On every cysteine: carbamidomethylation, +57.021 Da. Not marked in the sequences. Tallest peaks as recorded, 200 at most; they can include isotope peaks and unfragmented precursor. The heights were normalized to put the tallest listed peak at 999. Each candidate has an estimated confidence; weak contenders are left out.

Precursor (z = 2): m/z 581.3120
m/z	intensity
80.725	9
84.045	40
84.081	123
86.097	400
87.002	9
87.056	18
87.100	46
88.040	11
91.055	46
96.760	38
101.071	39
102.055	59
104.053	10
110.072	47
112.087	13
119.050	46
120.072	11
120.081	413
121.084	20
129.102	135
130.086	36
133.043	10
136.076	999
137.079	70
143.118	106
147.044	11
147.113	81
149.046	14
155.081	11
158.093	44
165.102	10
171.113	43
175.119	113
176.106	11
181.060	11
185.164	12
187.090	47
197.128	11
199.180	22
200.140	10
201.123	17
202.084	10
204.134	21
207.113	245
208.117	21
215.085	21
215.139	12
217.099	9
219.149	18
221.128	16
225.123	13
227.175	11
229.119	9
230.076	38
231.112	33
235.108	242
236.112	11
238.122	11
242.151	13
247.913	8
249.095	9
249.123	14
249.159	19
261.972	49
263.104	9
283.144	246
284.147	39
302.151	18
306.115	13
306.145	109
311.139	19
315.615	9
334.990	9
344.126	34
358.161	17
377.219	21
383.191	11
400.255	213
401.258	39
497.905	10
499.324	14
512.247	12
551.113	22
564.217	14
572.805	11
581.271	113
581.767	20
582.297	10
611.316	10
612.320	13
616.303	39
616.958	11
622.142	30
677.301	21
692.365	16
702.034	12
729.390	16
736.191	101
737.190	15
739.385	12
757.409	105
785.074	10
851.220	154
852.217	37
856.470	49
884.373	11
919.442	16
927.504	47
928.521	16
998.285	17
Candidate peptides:
#1 YAAVEEVPGVK, probability 99%
PTMs: none
Molecular formula: C53H84N12O17
Calculated monoisotopic mass: 1160.6077 Da
Error: +1.5 ppm
Matched intensity: 48%
Cleavages seen: 6 of 10
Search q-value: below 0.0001
From protein: SLC26A/SulP transporter domain-containing protein (TRIADDRAFT_24909, B3RXX5)
Order not fixed by the main ion series: Y1-A2, P8-V10
Assignments:
  84.045 immonium E-H2O
  84.081 immonium K-NH3
  102.055 immonium E
  129.102 y1-H2O
  130.086 y1-NH3
  136.076 immonium Y
  137.079 immonium Y iso1
  143.118 int. AV-CO
  147.113 y1
  155.081 int. PG
  171.113 int. AV
  197.128 int. VP
  201.123 int. VE-CO
  207.113 a2
  208.117 a2 iso1
  217.099 b2-H2O
  229.119 int. VE
  235.108 b2
  236.112 b2 iso1
  242.151 int. AAV
  306.145 b3
  358.161 int. VEE
  383.191 int. EVPG
  400.255 y4
  401.258 y4 iso1
  499.324 y5
  757.409 y7
  856.470 y8

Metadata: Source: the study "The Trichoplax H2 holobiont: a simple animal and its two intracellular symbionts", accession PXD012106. Organism: Trichoplax sp. H2. Conditions of this sample: material: whole animals. The protease used was trypsin. Instrument = Q Exactive; fragmentation = HCD.